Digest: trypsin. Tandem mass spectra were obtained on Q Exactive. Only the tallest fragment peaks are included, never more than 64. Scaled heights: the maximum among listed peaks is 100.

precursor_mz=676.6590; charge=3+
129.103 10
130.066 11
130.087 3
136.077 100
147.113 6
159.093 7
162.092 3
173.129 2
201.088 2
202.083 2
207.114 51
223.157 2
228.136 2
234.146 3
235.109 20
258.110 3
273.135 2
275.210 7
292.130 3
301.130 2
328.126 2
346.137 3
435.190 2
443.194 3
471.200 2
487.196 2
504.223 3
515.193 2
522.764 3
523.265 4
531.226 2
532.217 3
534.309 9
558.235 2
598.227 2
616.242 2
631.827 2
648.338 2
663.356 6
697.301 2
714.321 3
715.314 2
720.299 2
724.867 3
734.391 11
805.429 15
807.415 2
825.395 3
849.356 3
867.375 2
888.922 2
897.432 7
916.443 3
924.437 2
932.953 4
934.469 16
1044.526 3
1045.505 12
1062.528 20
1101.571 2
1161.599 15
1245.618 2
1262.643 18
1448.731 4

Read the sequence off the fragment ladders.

The precursor ion at m/z 676.6590 carries charge 3+, so its neutral mass is 2026.955 Da.

y ions, from the C-terminus, starting at water plus a proton (19.018):
y1 147.113: +128.095 = K
y2 275.210: +128.097 = K
y4 534.309: +259.099 = possibly C(+57.02) + V, or M + Q
y5 663.356: +129.047 = E
y6 734.391: +71.035 = A
y7 805.429: +71.038 = A
y8 934.469: +129.040 = E
y9 1062.528: +128.059 = Q
y10 1161.599: +99.071 = V
y11 1262.643: +101.044 = T
y12 1448.731: +186.088 = W
How far from the last y ion to MH+? 579.23 = unidentified residues

b fragments, read from the N-terminus, starting with one proton (1.007):
b2 235.109: +234.102 = possibly A + Y, or F + S, or H + P
b3 292.130: +57.021 = G
b? 867.375: +575.245 = unidentified residues

Across the two ladders, b 292.130 to the complement of y 1448.731: 288.11 = possibly C(+57.02) + K, or C(+57.02) + Q

What the steps support is [gap 234.102]G[gap 288.11]WTVQEAAE[gap 259.099]KK; they leave the rest open.

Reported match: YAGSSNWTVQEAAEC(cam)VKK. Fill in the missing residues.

The gap of 234.102 is YA, calculated 234.100.
The gap of 288.11 is SSN, calculated 288.107.
The gap of 259.099 is C(cam)V, calculated 259.099.
Total: 2026.942 Da calculated, 2026.955 Da from the precursor.

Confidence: 99%
Peak annotations: 147.113 y1; 275.210 y2; 534.309 y4; 663.356 y5; 734.391 y6; 805.429 y7; 934.469 y8; 1062.528 y9; 1161.599 y10; 1262.643 y11; 631.827 y11(2+); 1448.731 y12; 724.867 y12(2+); 825.395 y14(2+); 897.432 y16(2+); 932.953 y17(2+); 235.109 b2; 292.130 b3; 867.375 b8; 129.103 y1-18; 130.087 y1-17; 1044.526 y9-18; 1045.505 y9-17; 522.764 y9-18(2+); 1245.618 y11-17; 888.922 y16-17(2+); 924.437 y17-17(2+); 849.356 b8-18; 207.114 a2; 201.088 int EA; 202.083 int SN; 228.136 int VQ; 258.110 int QE; 273.135 int NW-28; 301.130 int NW; 346.137 int GSSN; 136.077 imm(Y); 159.093 imm(W)